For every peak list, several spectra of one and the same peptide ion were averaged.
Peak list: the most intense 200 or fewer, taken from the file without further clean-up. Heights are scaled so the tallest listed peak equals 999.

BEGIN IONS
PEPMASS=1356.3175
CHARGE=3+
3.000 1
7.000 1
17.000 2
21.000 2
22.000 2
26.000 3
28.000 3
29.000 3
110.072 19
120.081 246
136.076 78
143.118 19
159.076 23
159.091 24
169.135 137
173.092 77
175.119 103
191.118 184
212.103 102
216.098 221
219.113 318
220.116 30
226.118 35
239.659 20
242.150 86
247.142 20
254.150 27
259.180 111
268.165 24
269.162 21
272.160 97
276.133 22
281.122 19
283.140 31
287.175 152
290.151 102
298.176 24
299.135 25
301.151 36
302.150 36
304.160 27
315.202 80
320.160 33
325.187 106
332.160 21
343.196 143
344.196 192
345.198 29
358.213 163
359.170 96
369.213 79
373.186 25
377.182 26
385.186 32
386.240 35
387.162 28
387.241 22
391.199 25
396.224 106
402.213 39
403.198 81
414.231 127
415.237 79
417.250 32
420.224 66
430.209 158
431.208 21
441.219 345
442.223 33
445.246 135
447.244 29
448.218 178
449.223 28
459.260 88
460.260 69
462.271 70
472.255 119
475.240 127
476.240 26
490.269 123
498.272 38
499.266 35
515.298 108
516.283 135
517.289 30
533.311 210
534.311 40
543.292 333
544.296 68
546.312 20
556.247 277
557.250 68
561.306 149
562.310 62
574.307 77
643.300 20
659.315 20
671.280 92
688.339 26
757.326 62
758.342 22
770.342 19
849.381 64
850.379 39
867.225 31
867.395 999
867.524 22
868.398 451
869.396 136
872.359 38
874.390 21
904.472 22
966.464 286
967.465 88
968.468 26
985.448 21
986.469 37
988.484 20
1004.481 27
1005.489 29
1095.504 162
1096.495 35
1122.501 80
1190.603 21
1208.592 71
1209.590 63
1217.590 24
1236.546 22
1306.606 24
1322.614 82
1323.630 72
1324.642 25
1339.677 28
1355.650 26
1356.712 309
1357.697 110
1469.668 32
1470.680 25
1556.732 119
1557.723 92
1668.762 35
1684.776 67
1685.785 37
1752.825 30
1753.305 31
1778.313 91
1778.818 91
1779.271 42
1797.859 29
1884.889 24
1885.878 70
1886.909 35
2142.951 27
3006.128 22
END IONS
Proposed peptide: AFATGLPVFMVN(+0.98)TN(+0.98)TWQ(+0.98)TSLSLQSFNLEVPVDDHER [moderate] or AFATGLPVFMVN(+0.98)TN(+0.98)TWQTSLSLQSFN(+0.98)LEVPVDDHER [very weak] or AFATGLPVFMVN(+0.98)TN(+0.98)TWQTSLSLQ(+0.98)SFNLEVPVDDHER [very weak]
Protein match: Phosphate acetyltransferase (pta, P0A9M8) | Location: 322-357 | Organism: Escherichia coli
Annotated peaks (first sequence):
imm H 110.072
imm F 120.081
internal TG 159.076
imm W 159.091
internal AT 173.092
y1 175.119
a2 191.118
y3-H2O++ 212.103
internal QS 216.098
b2 219.113
b2 isotope 220.116
internal LQ 242.150
internal VF 247.142
internal TGL-H2O 254.150
internal GLP 268.165
internal TGL 272.160
b3 290.151
internal FAT-H2O 302.150
y2 304.160
internal FAT 320.160
internal ATGL 343.196
internal PVF 344.196
internal PVF isotope 345.198
internal TGLP 369.213
b4-H2O 373.186
internal FATG 377.182
b4 391.199
a5 420.224
b5-H2O 430.209
internal Q(+0.98)TSL 431.208
y3 441.219
y3 isotope 442.223
b5 448.218
b5 isotope 449.223
internal PVFM 475.240
internal PVFM isotope 476.240
a6 533.311
a6 isotope 534.311
b6-H2O 543.292
b6-H2O isotope 544.296
y4 556.247
y4 isotope 557.250
b6 561.306
b6 isotope 562.310
internal PVFMV 574.307
y5 671.280
y6 770.342
y7-H2O 849.381
y7-H2O isotope 850.379
y7 867.395
y7 isotope 868.398
y7 2nd isotope 869.396
y8 966.464
y8 isotope 967.465
y8 2nd isotope 968.468
y9 1095.504
y9 isotope 1096.495
y10 1208.592
y10 isotope 1209.590
y11 1322.614
y11 isotope 1323.630
y11 2nd isotope 1324.642
y13 1556.732
y13 isotope 1557.723
y14 1684.776
y14 isotope 1685.785
b16 1752.825
y15 1797.859
y16 1884.889

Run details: The sample comes from Escherichia coli. The spectra were recorded with HCD fragmentation.